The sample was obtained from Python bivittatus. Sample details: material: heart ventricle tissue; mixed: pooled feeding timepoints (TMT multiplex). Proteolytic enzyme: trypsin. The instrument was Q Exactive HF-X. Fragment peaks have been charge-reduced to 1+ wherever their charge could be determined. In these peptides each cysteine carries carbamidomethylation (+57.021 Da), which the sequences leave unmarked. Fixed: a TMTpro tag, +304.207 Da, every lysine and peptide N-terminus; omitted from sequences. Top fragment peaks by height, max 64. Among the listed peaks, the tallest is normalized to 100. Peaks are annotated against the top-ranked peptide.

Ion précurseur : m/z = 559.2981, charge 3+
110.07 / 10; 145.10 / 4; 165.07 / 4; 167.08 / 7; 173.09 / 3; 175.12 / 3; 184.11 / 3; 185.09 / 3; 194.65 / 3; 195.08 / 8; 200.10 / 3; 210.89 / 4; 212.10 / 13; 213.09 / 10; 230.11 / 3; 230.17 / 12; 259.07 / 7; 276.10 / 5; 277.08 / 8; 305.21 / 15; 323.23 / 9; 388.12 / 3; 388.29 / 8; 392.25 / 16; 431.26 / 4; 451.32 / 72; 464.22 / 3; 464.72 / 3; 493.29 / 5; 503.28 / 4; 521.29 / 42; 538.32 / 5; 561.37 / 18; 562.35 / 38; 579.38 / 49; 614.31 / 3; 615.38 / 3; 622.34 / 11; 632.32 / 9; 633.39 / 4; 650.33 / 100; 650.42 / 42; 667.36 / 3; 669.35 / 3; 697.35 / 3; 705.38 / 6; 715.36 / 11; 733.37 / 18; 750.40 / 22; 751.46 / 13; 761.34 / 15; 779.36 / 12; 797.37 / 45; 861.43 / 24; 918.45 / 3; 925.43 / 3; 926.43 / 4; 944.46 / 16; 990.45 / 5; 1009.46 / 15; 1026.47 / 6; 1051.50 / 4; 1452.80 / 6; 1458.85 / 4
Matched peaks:
ion	m/z
y1 +K	451.32
y2 +Q	579.38
y3 +A	650.42
y4 +T	751.46
b1 +S	392.25
b2 +E	521.29
b3 +E	650.33
b4 +M(ox)	797.37
b5 +Q	925.43
b6 +T	1026.47
y2-H2O	561.37
y2-NH3	562.35
y3-NH3	633.39
y5-H2O^2+	431.26
b2-H2O	503.28
b3-H2O	632.32
b4-CH4SO	733.37
b4-H2O	779.36
b5-CH4SO	861.43
a2	493.29
a3	622.34
int TA-CO	145.10
int TA	173.09
int AQ	200.10
int QT-H2O	212.10
int QT	230.11
int EM(ox)-H2O	259.07
int M(ox)Q	276.10
int EM(ox)	277.08
cleaved tag	305.21
Possible sequences:
1) SEEM(ox)QTAQK, probability 0.99
Precursor error: -1.1 ppm
Share of listed intensity explained: 73%
Bonds covered: 8 of 8
Protein match: Plectin isoform X1 (LOC103048428, A0A9F3QTW4)
Residues: 2473-2481
Organism: Python bivittatus
Stretches of unproven order: none